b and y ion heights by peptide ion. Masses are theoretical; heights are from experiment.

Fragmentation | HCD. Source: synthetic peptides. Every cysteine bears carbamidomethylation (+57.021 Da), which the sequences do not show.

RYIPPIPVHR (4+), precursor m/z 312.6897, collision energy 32
  ion 156.593: 10 (y2^2)
  ion 175.119: 440 (y1)
  ion 254.653: 110 (y4^2)
  ion 272.501: 30 (y7^3)
  ion 312.178: 529 (y2)
  ion 320.172: 509 (b2)
  ion 408.248: 30 (y7^2)
  ion 411.246: 130 (y3)
  ion 433.256: 360 (b3)
  ion 508.299: 999 (y4)
  ion 621.383: 70 (y5)
  ion 718.436: 200 (y6)

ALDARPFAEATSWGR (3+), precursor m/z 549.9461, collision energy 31
  ion 175.119: 30 (y1)
  ion 185.128: 120 (b2)
  ion 232.140: 40 (y2)
  ion 253.130: 10 (y4^2)
  ion 300.155: 20 (b3)
  ion 386.211: 10 (b7^2)
  ion 418.220: 90 (y3)
  ion 421.730: 20 (b8^2)
  ion 486.251: 40 (b9^2)
  ion 505.252: 180 (y4)
  ion 527.294: 30 (b5)
  ion 561.272: 20 (y10^2)
  ion 606.299: 180 (y5)
  ion 639.323: 40 (y11^2)
  ion 674.841: 360 (y12^2)
  ion 677.337: 140 (y6)
  ion 732.355: 999 (y13^2)
  ion 771.415: 40 (b7)
  ion 788.897: 60 (y14^2)
  ion 806.379: 50 (y7)
  ion 842.452: 60 (b8)
  ion 877.416: 20 (y8)
  ion 971.495: 90 (b9)
  ion 1042.532: 30 (b10)
  ion 1121.537: 50 (y10)

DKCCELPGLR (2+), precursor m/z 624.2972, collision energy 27
  ion 175.119: 210 (y1)
  ion 244.129: 390 (b2)
  ion 288.203: 30 (y2)
  ion 345.224: 80 (y3)
  ion 404.160: 340 (b3)
  ion 442.277: 999 (y4)
  ion 502.736: 350 (y8^2)
  ion 555.361: 320 (y5)
  ion 564.190: 70 (b4)
  ion 566.784: 509 (y9^2)
  ion 684.404: 250 (y6)
  ion 693.233: 130 (b5)
  ion 806.317: 260 (b6)
  ion 844.435: 609 (y7)
  ion 1004.465: 929 (y8)
  ion 1073.475: 40 (b9)

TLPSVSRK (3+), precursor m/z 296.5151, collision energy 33
  ion 147.113: 100 (y1)
  ion 215.139: 50 (b2)
  ion 245.161: 10 (y4^2)
  ion 288.677: 10 (y5^2)
  ion 303.214: 20 (y2)
  ion 337.203: 80 (y6^2)
  ion 390.246: 160 (y3)
  ion 489.314: 220 (y4)
  ion 576.346: 999 (y5)
  ion 673.399: 20 (y6)

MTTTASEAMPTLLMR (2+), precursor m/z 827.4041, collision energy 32
  ion 175.119: 80 (y1)
  ion 233.095: 140 (b2)
  ion 306.159: 60 (y2)
  ion 334.143: 20 (b3)
  ion 419.243: 70 (y3)
  ion 435.191: 20 (b4)
  ion 506.228: 20 (b5)
  ion 532.328: 20 (y4)
  ion 633.375: 30 (y5)
  ion 730.428: 849 (y6)
  ion 793.340: 20 (b8)
  ion 861.469: 410 (y7)
  ion 932.506: 599 (y8)
  ion 1061.548: 340 (y9)
  ion 1148.580: 999 (y10)
  ion 1219.617: 470 (y11)
  ion 1320.665: 230 (y12)
  ion 1421.713: 120 (y13)
  ion 1522.760: 20 (y14)

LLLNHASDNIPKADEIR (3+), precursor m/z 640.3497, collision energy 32
  ion 175.119: 140 (y1)
  ion 227.175: 300 (b2)
  ion 288.203: 310 (y2)
  ion 340.259: 20 (b3)
  ion 366.206: 50 (y6^2)
  ion 414.732: 549 (y7^2)
  ion 417.246: 120 (y3)
  ion 454.302: 20 (b4)
  ion 471.274: 20 (y8^2)
  ion 489.754: 30 (b9^2)
  ion 528.296: 50 (y9^2)
  ion 532.273: 80 (y4)
  ion 585.809: 20 (y10^2)
  ion 591.361: 50 (b5)
  ion 603.310: 340 (y5)
  ion 629.325: 80 (y11^2)
  ion 662.398: 80 (b6)
  ion 664.844: 200 (y12^2)
  ion 731.405: 160 (y6)
  ion 733.373: 190 (y13^2)
  ion 790.395: 150 (y14^2)
  ion 828.457: 999 (y7)
  ion 846.937: 160 (y15^2)
  ion 864.457: 100 (b8)
  ion 903.479: 30 (y16^2)
  ion 941.541: 20 (y8)
  ion 978.500: 330 (b9)
  ion 1055.584: 30 (y9)
  ion 1091.584: 100 (b10)
  ion 1170.611: 20 (y10)
  ion 1257.643: 60 (y11)
  ion 1328.680: 60 (y12)

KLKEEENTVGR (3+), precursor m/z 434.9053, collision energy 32
  ion 166.108: 30 (y3^2)
  ion 175.119: 252 (y1)
  ion 216.632: 20 (y4^2)
  ion 232.140: 908 (y2)
  ion 242.186: 192 (b2)
  ion 331.209: 999 (y3)
  ion 379.208: 30 (b6^2)
  ion 432.257: 938 (y4)
  ion 436.230: 30 (b7^2)
  ion 531.265: 182 (y9^2)
  ion 546.299: 575 (y5)
  ion 587.807: 81 (y10^2)
  ion 628.366: 61 (b5)
  ion 675.342: 161 (y6)
  ion 757.409: 131 (b6)
  ion 804.385: 111 (y7)
  ion 871.452: 40 (b7)
  ion 933.427: 293 (y8)

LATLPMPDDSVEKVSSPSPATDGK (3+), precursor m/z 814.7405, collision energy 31
  ion 147.113: 30 (y1)
  ion 185.128: 470 (b2)
  ion 204.134: 200 (y2)
  ion 286.176: 849 (b3)
  ion 319.161: 100 (y3)
  ion 386.695: 10 (y8^2)
  ion 399.260: 30 (b4)
  ion 420.209: 150 (y4)
  ion 491.246: 30 (y5)
  ion 588.299: 350 (y6)
  ion 651.830: 20 (y13^2)
  ion 675.331: 50 (y7)
  ion 744.881: 40 (y15^2)
  ion 772.384: 360 (y8)
  ion 802.394: 90 (y16^2)
  ion 859.416: 180 (y9)
  ion 859.908: 30 (y17^2)
  ion 908.434: 999 (y18^2)
  ion 946.448: 370 (y10)
  ion 973.954: 120 (y19^2)
  ion 1022.481: 679 (y20^2)
  ion 1045.516: 200 (y11)
  ion 1079.023: 40 (y21^2)
  ion 1129.547: 20 (y22^2)
  ion 1173.611: 110 (y12)
  ion 1302.654: 100 (y13)
  ion 1401.722: 30 (y14)
  ion 1488.754: 40 (y15)
  ion 1603.781: 20 (y16)
  ion 1718.808: 20 (y17)
  ion 1815.861: 60 (y18)

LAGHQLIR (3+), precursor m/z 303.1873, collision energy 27
  ion 175.119: 360 (y1)
  ion 185.128: 20 (b2)
  ion 242.150: 10 (b3)
  ion 288.203: 100 (y2)
  ion 333.706: 869 (y5^2)
  ion 362.217: 450 (y6^2)
  ion 379.209: 20 (b4)
  ion 397.735: 549 (y7^2)
  ion 401.287: 400 (y3)
  ion 507.267: 70 (b5)
  ion 529.346: 999 (y4)
  ion 620.352: 20 (b6)
  ion 666.405: 90 (y5)
  ion 723.426: 50 (y6)